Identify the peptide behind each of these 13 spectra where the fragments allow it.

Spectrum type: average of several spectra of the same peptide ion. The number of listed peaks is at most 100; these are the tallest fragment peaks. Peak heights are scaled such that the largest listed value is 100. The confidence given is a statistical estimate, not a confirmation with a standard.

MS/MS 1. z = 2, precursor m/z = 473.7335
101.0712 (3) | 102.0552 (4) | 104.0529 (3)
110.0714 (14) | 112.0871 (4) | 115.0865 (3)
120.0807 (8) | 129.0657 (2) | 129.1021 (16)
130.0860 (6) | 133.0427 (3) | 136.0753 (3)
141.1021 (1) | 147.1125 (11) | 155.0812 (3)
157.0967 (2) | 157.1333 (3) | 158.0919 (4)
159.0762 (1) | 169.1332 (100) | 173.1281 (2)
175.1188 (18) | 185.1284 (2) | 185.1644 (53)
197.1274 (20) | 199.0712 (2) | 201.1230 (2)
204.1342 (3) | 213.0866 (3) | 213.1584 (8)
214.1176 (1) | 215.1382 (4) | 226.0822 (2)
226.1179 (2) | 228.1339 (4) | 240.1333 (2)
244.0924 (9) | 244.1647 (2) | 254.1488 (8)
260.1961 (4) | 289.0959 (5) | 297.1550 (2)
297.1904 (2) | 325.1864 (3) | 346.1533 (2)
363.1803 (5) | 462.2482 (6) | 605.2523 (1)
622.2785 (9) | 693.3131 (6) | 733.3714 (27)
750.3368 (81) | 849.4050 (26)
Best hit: PVGAC(cam)VGMR
Probability: 99%
Assignments:
mz,ion
101.0712,internal GA-CO
104.0529,M immonium
112.0871,R-NH3 immonium
129.0657,internal GA
129.1021,internal VG-CO
133.0427,C(cam) immonium
157.0967,internal VG
158.0919,y1-NH3
169.1332,a2
175.1188,y1
197.1274,b2
228.1339,internal VGA
254.1488,b3
289.0959,internal GAC(cam)
297.1904,a4
325.1864,b4
346.1533,y3-NH3
363.1803,y3
462.2482,y4
605.2523,y5-NH3
622.2785,y5
693.3131,y6
750.3368,y7
849.4050,y8

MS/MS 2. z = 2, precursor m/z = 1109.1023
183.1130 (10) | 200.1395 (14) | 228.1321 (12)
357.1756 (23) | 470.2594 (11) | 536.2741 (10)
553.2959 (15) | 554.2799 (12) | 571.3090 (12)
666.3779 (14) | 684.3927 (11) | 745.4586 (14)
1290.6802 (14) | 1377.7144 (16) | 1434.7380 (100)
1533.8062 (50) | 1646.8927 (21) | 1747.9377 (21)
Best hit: QVELTLVGSSTELDKSLIER
Probability: 90%
Assignments:
mz,ion
200.1395,a2
228.1321,b2
357.1756,b3
470.2594,b4
553.2959,b5-H2O
554.2799,b5-NH3
571.3090,b5
666.3779,b6-H2O
684.3927,b6
745.4586,y6
1290.6802,y11
1377.7144,y12
1434.7380,y13
1533.8062,y14
1646.8927,y15
1747.9377,y16

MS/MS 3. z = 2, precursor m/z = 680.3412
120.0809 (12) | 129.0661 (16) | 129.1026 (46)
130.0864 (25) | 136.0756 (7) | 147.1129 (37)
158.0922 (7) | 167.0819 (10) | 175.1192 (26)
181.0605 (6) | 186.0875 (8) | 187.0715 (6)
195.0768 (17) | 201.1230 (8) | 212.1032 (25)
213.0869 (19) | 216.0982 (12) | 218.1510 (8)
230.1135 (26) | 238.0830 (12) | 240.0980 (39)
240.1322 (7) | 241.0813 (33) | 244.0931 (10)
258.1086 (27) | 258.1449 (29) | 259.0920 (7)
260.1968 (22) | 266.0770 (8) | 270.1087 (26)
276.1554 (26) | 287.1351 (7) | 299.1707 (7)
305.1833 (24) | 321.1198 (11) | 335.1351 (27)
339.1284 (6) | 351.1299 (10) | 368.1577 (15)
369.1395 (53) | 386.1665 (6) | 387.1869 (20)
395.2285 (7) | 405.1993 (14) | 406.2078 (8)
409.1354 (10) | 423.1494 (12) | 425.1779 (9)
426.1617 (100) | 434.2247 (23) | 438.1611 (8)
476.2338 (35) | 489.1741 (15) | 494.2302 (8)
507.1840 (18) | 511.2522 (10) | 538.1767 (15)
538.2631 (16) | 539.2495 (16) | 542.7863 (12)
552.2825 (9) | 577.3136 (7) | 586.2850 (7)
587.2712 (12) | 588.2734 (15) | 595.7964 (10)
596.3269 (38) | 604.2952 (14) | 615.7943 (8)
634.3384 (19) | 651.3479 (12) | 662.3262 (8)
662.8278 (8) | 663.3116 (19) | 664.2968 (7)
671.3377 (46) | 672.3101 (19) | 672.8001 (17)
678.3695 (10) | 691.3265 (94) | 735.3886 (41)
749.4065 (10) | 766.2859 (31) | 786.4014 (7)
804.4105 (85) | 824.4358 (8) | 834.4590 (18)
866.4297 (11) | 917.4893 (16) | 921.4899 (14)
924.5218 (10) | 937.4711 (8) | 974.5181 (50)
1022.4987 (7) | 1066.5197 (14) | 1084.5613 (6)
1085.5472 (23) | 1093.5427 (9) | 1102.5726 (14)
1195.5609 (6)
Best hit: QEQGLLSQAEEK
Probability: 99%
Assignments:
mz,ion
129.1026,y1-H2O
130.0864,y1-NH3
147.1129,y1
158.0922,internal QG-CO
186.0875,internal QG
201.1230,internal LS
216.0982,internal SQ
230.1135,a2
240.0980,b2-H2O
241.0813,b2-NH3
258.1086,b2
258.1449,y2-H2O
259.0920,internal EE
276.1554,y2
287.1351,internal SQA
299.1707,internal QGL
368.1577,b3-H2O
369.1395,b3-NH3
386.1665,b3
387.1869,y3-H2O
405.1993,y3
406.2078,y3+i
425.1779,b4-H2O
426.1617,b4-NH3
476.2338,y4
538.2631,b5-H2O
539.2495,b5-NH3
542.7863,y10-H2O²⁺
586.2850,y5-H2O
587.2712,y5-NH3
604.2952,y5
651.3479,b6-H2O
671.3377,precursor-H2O²⁺
691.3265,y6
786.4014,y7-H2O
804.4105,y7
866.4297,b8-H2O
917.4893,y8
937.4711,b9-H2O
974.5181,y9
1066.5197,b10-H2O
1085.5472,y10-NH3
1102.5726,y10
1195.5609,b11-H2O

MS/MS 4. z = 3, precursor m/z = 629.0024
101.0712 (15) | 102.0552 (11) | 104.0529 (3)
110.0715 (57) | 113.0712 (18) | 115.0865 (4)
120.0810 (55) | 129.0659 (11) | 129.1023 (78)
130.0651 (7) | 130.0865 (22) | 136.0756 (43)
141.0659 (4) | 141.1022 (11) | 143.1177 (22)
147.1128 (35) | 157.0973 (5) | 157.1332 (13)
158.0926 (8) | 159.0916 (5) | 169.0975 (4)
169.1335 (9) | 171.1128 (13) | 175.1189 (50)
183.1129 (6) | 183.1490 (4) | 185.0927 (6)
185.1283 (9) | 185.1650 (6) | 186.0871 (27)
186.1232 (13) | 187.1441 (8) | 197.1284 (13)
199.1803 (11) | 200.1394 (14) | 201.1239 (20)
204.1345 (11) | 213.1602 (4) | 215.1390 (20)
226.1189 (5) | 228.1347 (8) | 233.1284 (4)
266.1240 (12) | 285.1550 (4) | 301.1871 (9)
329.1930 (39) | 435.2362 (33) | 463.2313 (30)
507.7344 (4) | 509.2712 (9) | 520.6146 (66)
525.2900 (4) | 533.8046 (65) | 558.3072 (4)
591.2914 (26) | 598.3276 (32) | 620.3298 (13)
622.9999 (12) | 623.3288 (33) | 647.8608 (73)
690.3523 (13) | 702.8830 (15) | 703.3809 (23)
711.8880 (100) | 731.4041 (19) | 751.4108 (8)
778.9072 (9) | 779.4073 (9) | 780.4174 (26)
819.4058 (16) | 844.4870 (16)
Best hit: Q(pyro)TLHQVEPLREIEPGR
Probability: 90%
Assignments:
mz,ion
101.0712,Q immonium
102.0552,E immonium
110.0715,H immonium
158.0926,y1-NH3
175.1189,y1
185.0927,a2
187.1441,internal TL-CO
197.1284,internal TL-H2O
200.1394,internal QV-CO
215.1390,internal TL
228.1347,internal QV
266.1240,internal HQ
329.1930,y3
435.2362,a4
463.2313,b4
520.6146,y13³⁺
525.2900,y9-NH3²⁺
533.8046,y9²⁺
558.3072,y14³⁺
591.2914,b5
598.3276,y10²⁺
622.9999,precursor-H2O³⁺
623.3288,precursor-NH3³⁺
647.8608,y11²⁺
690.3523,b6
702.8830,y12-H2O²⁺
703.3809,y12-NH3²⁺
711.8880,y12²⁺
778.9072,b13²⁺
779.4073,b13²⁺+i
780.4174,y13²⁺
819.4058,b7

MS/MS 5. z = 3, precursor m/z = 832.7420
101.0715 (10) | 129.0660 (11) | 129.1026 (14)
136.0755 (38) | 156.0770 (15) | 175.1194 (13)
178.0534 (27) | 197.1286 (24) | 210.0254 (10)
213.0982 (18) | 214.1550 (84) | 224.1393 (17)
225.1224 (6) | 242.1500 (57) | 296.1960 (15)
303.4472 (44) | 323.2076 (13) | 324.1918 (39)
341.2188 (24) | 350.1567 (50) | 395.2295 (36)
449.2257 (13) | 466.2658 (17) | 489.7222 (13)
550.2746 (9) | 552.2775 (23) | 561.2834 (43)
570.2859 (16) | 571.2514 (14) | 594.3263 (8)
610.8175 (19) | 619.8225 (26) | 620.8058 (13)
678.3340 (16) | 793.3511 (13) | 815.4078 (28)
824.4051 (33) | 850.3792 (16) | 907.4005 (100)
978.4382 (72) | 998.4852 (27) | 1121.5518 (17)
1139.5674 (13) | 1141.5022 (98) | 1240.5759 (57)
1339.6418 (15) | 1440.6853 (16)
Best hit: QIVAAEGTANTTVVYAGGDQTVHGH
Probability: 99%
Assignments:
mz,ion
101.0715,a1
129.0660,internal AG
136.0755,Y immonium
156.0770,y1
213.0982,y2
214.1550,a2
224.1393,b2-H2O
242.1500,b2
323.2076,b3-H2O
324.1918,b3-NH3
341.2188,b3
350.1567,y3
395.2295,b4-NH3
449.2257,y4
466.2658,b5-NH3
489.7222,y10²⁺
550.2746,y5
571.2514,y11²⁺
594.3263,b6-H2O
678.3340,y6
793.3511,y7
850.3792,y8
907.4005,y9
978.4382,y10
1139.5674,b12-H2O
1141.5022,y11
1240.5759,y12
1339.6418,y13
1440.6853,y14

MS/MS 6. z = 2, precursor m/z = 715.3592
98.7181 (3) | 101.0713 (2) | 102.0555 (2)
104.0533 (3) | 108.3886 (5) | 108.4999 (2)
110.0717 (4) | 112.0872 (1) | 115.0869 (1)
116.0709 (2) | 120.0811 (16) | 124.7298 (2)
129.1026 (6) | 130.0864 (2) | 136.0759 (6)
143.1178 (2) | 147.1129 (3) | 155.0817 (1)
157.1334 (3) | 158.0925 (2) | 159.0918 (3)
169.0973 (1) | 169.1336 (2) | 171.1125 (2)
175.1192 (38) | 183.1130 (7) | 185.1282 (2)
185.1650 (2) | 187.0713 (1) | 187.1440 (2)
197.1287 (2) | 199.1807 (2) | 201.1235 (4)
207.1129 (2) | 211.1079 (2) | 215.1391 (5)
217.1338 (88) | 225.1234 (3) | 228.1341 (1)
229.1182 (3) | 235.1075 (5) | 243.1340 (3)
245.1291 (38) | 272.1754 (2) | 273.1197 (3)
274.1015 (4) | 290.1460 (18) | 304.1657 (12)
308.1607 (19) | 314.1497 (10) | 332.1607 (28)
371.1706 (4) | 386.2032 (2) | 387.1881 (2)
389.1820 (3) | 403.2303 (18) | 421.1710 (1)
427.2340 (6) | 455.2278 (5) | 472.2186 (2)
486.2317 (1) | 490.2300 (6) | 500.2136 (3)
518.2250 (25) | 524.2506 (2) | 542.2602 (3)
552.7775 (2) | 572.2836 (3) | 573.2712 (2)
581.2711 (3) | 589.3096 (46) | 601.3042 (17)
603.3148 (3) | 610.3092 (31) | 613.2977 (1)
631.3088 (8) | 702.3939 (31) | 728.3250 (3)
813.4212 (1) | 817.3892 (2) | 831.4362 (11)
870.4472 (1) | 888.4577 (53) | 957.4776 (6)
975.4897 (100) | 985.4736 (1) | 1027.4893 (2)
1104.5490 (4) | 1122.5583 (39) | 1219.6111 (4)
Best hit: Q(pyro)VPFSGEIWIDR
Probability: 99%
Assignments:
mz,ion
102.0555,E immonium
112.0872,R-NH3 immonium
120.0811,F immonium
158.0925,y1-NH3
159.0918,W immonium
169.1336,internal VP-CO
175.1192,y1
183.1130,a2
187.0713,internal GE
197.1287,internal VP
201.1235,internal ID-CO
207.1129,internal FS-CO
211.1079,b2
215.1391,internal EI-CO
217.1338,internal PF-CO
225.1234,internal EI-H2O
229.1182,internal ID
235.1075,internal FS
243.1340,internal EI
245.1291,internal PF
273.1197,y2-NH3
274.1015,internal SGE
290.1460,y2
308.1607,b3
314.1497,internal PFS-H2O
332.1607,internal PFS
386.2032,y3-NH3
387.1881,internal SGEI
389.1820,internal PFSG
403.2303,y3
421.1710,internal FSGE
427.2340,a4
455.2278,b4
486.2317,internal GEIW
518.2250,internal PFSGE
524.2506,b5-H2O
542.2602,b5
552.7775,y9-H2O²⁺
572.2836,y4-NH3
581.2711,b6-H2O
589.3096,y4
601.3042,y10-H2O²⁺
610.3092,y10²⁺
631.3088,internal PFSGEI
702.3939,y5
728.3250,b7
813.4212,y6-H2O
831.4362,y6
870.4472,y7-H2O
888.4577,y7
957.4776,y8-H2O
975.4897,y8
1027.4893,b9
1104.5490,y9-H2O
1122.5583,y9
1219.6111,y10

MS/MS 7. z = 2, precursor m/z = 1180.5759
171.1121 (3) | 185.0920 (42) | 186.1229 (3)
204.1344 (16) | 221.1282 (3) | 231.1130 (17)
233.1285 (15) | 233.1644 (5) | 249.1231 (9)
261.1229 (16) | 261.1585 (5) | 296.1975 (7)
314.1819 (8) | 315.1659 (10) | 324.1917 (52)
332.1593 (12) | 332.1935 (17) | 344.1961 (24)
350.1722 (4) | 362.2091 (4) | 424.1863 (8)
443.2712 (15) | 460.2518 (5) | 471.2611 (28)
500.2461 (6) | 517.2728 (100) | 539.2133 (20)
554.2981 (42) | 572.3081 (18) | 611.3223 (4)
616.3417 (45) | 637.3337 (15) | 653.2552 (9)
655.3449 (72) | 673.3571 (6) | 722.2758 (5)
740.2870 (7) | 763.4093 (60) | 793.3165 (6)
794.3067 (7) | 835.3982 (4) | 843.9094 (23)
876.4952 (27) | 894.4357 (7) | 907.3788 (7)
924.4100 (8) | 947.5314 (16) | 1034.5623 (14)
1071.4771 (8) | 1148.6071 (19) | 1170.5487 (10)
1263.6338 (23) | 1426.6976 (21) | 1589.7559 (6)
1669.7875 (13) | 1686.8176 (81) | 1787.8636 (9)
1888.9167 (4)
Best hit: Q(pyro)VLFTTPYYDN(deam)SALFVGQQGK
Probability: 99%
Assignments:
mz,ion
186.1229,y2-H2O
204.1344,y2
221.1282,internal FT-CO
231.1130,internal FT-H2O
233.1285,internal PY-CO
233.1644,internal LF-CO
249.1231,internal FT
261.1229,internal PY
261.1585,internal LF
296.1975,a3
314.1819,y3-H2O
315.1659,y3-NH3
324.1917,b3
332.1593,internal FTT-H2O
332.1935,y3
344.1961,internal LFT-H2O
350.1722,internal FTT
362.2091,internal LFT
424.1863,internal PYY
443.2712,a4
460.2518,y4
471.2611,b4
500.2461,y5-NH3
517.2728,y5
539.2133,internal PYYD
554.2981,b5-H2O
572.3081,b5
616.3417,y6
655.3449,b6-H2O
673.3571,b6
763.4093,y7
835.3982,y15-H2O²⁺
876.4952,y8
947.5314,y9
1034.5623,y10
1669.7875,y15-H2O

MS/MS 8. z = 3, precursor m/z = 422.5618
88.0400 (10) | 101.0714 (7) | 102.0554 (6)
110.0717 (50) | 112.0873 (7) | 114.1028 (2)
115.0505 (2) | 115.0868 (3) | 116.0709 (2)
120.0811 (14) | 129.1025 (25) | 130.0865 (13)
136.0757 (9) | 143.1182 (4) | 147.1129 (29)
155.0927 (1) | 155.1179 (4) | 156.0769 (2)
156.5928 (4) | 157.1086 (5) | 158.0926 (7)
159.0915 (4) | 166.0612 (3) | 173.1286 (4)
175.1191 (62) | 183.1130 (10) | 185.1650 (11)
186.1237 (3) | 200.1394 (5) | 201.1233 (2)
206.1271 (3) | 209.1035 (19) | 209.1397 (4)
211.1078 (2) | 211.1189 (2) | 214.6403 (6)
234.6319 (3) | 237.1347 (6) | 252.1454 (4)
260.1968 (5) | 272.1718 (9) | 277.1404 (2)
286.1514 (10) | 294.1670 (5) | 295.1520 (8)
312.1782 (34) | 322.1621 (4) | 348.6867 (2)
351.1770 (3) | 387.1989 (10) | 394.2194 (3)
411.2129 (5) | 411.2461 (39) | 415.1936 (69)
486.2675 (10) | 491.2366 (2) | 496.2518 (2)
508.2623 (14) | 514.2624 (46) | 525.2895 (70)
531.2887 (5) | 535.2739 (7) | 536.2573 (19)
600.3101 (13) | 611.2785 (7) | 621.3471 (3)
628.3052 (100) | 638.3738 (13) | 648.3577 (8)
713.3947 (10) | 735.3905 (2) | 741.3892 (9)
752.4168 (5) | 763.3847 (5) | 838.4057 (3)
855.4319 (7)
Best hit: REEVNINVHR
Probability: 99%
Assignments:
mz,ion
102.0554,E immonium
110.0717,H immonium
112.0873,R-NH3 immonium
156.5928,y2²⁺
157.1086,y1-H2O
158.0926,y1-NH3
175.1191,y1
206.1271,y3²⁺
209.1397,internal VH-CO
237.1347,internal VH
286.1514,b2
294.1670,y2-H2O
295.1520,y2-NH3
312.1782,y2
351.1770,internal NVH
387.1989,a3
394.2194,y3-NH3
411.2461,y3
415.1936,b3
486.2675,a4
496.2518,b4-H2O
508.2623,y4-NH3
514.2624,b4
525.2895,y4
600.3101,a5
611.2785,b5-NH3
621.3471,y5-NH3
628.3052,b5
638.3738,y5
713.3947,a6
735.3905,y6-NH3
741.3892,b6
752.4168,y6
838.4057,b7-NH3
855.4319,b7

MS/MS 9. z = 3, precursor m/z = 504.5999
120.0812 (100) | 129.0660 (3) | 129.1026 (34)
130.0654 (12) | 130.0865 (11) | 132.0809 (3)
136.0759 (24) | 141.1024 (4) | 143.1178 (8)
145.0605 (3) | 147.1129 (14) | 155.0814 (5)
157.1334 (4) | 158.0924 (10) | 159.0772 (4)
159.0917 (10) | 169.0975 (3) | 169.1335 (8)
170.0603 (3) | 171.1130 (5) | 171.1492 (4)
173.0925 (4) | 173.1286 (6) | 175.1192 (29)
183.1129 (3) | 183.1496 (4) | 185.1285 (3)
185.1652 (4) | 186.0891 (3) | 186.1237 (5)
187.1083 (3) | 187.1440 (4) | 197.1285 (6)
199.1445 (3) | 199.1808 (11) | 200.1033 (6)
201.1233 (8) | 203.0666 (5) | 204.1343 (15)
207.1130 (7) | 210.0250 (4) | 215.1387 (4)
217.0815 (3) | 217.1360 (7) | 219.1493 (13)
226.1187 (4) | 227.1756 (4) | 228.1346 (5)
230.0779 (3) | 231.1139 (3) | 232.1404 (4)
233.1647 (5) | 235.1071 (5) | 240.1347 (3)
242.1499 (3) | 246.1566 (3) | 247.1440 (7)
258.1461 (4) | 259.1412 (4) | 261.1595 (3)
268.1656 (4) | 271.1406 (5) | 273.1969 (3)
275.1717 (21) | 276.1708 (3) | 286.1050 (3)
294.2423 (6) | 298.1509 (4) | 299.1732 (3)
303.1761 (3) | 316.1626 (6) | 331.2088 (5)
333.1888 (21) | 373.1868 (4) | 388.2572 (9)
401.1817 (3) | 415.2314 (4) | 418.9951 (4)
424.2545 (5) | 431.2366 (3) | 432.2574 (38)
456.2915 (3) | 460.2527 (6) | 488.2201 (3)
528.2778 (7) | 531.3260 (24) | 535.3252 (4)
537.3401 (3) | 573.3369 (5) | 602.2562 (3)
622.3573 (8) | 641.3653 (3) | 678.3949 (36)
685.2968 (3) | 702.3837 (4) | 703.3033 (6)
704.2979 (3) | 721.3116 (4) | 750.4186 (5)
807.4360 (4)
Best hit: QAAFSDTIFVVGTR
Probability: 75%
Alternative assignments: QAAFSN(deam)TIFVVGTR (confidence 15%)
Assignments for the first candidate:
mz,ion
120.0812,F immonium
158.0924,y1-NH3
159.0772,internal GT
171.1492,internal VV-CO
175.1192,y1
187.1440,internal TI-CO
197.1285,internal TI-H2O
199.1445,internal VV
200.1033,b2
203.0666,internal SD
207.1130,internal FS-CO
215.1387,internal TI
217.0815,internal DT
219.1493,internal FV-CO
233.1647,internal IF-CO
235.1071,internal FS
240.1347,internal VGT-H2O
247.1440,internal FV
258.1461,internal VGT
259.1412,y2-NH3
261.1595,internal IF
271.1406,b3
276.1708,y2
316.1626,y3-NH3
333.1888,y3
401.1817,b4-NH3
415.2314,y4-NH3
432.2574,y4
488.2201,b5-NH3
531.3260,y5
602.2562,b6-H2O
678.3949,y6
703.3033,b7-H2O
704.2979,b7-H2O+i
721.3116,b7

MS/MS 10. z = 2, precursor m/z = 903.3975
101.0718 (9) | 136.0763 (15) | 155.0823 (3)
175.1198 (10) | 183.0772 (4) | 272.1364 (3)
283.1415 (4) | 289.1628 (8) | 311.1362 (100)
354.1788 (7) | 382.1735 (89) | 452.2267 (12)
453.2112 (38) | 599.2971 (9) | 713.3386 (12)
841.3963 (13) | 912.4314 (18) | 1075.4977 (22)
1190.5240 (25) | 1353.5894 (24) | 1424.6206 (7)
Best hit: Q(pyro)AQAAYDYAQNFYNR
Probability: 99%
Assignments:
mz,ion
101.0718,Q immonium
136.0763,Y immonium
155.0823,a2
175.1198,y1
183.0772,b2
272.1364,y2-NH3
283.1415,a3
289.1628,y2
311.1362,b3
354.1788,a4
382.1735,b4
452.2267,y3
453.2112,b5
599.2971,y4
713.3386,y5
841.3963,y6
912.4314,y7
1075.4977,y8
1190.5240,y9
1353.5894,y10
1424.6206,y11

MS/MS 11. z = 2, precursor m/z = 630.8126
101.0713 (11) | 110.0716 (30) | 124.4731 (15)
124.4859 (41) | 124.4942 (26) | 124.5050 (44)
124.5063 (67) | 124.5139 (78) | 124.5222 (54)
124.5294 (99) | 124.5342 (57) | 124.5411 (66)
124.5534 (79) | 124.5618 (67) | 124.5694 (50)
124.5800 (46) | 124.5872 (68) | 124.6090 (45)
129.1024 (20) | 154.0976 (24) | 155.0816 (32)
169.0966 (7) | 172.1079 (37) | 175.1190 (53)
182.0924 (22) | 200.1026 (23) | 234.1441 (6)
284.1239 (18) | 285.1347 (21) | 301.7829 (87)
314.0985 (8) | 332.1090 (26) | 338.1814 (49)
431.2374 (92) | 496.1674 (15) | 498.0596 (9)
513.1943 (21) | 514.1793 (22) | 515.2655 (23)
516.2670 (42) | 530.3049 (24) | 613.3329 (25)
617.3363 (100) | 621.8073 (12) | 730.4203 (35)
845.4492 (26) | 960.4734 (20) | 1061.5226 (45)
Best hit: QATDDISVGAGAR
Probability: 99%
Assignments:
mz,ion
101.0713,a1
172.1079,a2
175.1190,y1
182.0924,b2-H2O
200.1026,b2
284.1239,b3-NH3
314.0985,internal TDD-H2O
332.1090,internal TDD
431.2374,y5
513.1943,b5-H2O
514.1793,b5-NH3
530.3049,y6
617.3363,y7
621.8073,precursor-H2O²⁺
730.4203,y8
845.4492,y9
960.4734,y10
1061.5226,y11

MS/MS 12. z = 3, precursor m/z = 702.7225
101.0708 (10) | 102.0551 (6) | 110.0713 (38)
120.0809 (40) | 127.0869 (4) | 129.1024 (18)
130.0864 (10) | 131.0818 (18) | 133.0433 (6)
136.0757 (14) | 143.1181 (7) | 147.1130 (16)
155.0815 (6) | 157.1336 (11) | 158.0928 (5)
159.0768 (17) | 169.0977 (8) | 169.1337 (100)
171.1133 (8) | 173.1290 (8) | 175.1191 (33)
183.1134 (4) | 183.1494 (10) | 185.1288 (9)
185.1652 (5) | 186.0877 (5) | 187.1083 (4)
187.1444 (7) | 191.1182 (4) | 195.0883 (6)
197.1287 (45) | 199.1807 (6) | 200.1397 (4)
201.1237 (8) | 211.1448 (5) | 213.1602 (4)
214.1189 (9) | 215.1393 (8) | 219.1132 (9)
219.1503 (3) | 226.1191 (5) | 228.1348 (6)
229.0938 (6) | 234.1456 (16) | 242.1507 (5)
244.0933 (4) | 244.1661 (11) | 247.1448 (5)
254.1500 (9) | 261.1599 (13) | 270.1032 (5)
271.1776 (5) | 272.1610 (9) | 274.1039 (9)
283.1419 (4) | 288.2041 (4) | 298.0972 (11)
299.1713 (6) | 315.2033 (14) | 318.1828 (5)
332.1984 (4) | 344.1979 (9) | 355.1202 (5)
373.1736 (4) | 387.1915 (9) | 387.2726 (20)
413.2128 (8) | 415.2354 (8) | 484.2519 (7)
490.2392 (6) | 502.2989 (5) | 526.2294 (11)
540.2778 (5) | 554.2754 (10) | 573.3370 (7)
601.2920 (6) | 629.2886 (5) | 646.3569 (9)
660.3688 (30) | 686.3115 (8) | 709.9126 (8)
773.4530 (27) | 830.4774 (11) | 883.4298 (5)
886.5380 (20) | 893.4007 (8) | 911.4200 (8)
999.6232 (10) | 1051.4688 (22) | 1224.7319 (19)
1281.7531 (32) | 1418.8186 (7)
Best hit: PVFAIC(cam)HGPQLLISADVIR
Probability: 99%
Assignments:
mz,ion
101.0708,Q immonium
110.0713,H immonium
120.0809,F immonium
127.0869,internal GP-CO
131.0818,internal SA-CO
133.0433,C(cam) immonium
155.0815,internal GP
157.1336,internal AI-CO
158.0928,y1-NH3
159.0768,internal SA
169.1337,a2
173.1290,internal IS-CO
175.1191,y1
183.1134,internal IS-H2O
185.1288,internal AI
185.1652,internal VI-CO
191.1182,internal FA-CO
195.0883,internal HG
197.1287,b2
201.1237,internal IS
213.1602,internal VI
219.1132,internal FA
219.1503,internal VF-CO
226.1191,internal PQ
242.1507,internal QL
247.1448,internal VF
254.1500,internal ISA-H2O
270.1032,internal C(cam)H-CO
271.1776,y2-NH3
272.1610,internal ISA
274.1039,internal SAD
283.1419,internal GPQ
288.2041,y2
298.0972,internal C(cam)H
318.1828,internal VFA
332.1984,internal FAI
344.1979,b3
355.1202,internal C(cam)HG
373.1736,internal SADV
387.1915,internal ISAD
387.2726,y3
413.2128,b7²⁺
415.2354,b4
502.2989,y4
554.2754,b10²⁺
573.3370,y5
660.3688,y6
709.9126,y13²⁺
773.4530,y7
886.5380,y8
999.6232,y9
1224.7319,y11
1281.7531,y12
1418.8186,y13

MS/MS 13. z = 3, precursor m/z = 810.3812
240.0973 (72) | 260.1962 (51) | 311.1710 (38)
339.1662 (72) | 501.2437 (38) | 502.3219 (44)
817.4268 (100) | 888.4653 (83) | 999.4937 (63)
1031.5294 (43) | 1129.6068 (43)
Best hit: QQVYSYC(cam)NEQLQAGEEIELK
Probability: 90%
Assignments:
mz,ion
240.0973,b2-NH3
260.1962,y2
339.1662,b3-NH3
501.2437,b4-H2O
502.3219,y4
817.4268,y7
888.4653,y8
999.4937,y9-NH3
1129.6068,y10

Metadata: The sample was sourced from Escherichia coli. The method of fragmentation was HCD.